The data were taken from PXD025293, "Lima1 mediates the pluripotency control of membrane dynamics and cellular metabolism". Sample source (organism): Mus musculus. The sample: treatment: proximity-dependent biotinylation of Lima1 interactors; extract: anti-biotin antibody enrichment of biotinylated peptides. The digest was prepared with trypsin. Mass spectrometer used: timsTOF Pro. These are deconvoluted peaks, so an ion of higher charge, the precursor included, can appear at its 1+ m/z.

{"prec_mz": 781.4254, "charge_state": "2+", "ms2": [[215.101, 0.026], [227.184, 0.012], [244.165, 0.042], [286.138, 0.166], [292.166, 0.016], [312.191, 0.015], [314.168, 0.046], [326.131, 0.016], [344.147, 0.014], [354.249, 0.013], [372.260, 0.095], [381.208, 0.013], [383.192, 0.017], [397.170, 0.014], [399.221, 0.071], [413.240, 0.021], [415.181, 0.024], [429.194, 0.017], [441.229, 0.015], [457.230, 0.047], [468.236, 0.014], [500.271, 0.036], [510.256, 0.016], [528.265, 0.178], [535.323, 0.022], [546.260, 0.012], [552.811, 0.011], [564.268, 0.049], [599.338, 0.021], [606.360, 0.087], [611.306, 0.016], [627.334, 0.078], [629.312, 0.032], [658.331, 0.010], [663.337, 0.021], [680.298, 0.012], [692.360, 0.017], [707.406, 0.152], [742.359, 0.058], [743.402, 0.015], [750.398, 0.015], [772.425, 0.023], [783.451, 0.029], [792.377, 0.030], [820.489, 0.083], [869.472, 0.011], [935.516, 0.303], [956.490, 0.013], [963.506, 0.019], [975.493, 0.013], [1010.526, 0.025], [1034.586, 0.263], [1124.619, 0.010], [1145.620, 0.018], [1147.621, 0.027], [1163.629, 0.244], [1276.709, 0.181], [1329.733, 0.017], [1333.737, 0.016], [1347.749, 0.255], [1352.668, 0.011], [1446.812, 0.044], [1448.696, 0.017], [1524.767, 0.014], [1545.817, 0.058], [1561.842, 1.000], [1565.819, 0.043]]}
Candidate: DVALEVDLTAYKPK
Reliability: 0.99
Molecular formula: C71H116N16O23
Theoretical neutral mass: 1560.8399 Da
Precursor mass error: -2.4 ppm
Intensity explained: 85%
Bonds covered: 12 of 13
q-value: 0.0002
Protein: ESF1 homolog (Esf1, Q3V1V3)
Order not fixed by the main ion series: P13-K14
Explained peaks:
244.165: y2+
372.260: y3+
535.323: y4+
606.360: y5+
707.406: y6+
820.489: y7+
935.516: y8+
1034.586: y9+
1163.629: y10+
1276.709: y11+
1347.749: y12+
1446.812: y13+
215.101: b2+
286.138: b3+
399.221: b4+
528.265: b5+
627.334: b6+
742.359: b7+
956.490: b9+
354.249: y3-H2O+
1145.620: y10-H2O+
1329.733: y12-H2O+
381.208: b4-H2O+
510.256: b5-H2O+
500.271: a5+
599.338: a6+
772.425: precursor-H2O++
1561.842: precursor+
292.166: internal YK
314.168: internal ALE
326.131: internal EVD-H2O
344.147: internal EVD
413.240: internal VALE
457.230: internal LEVD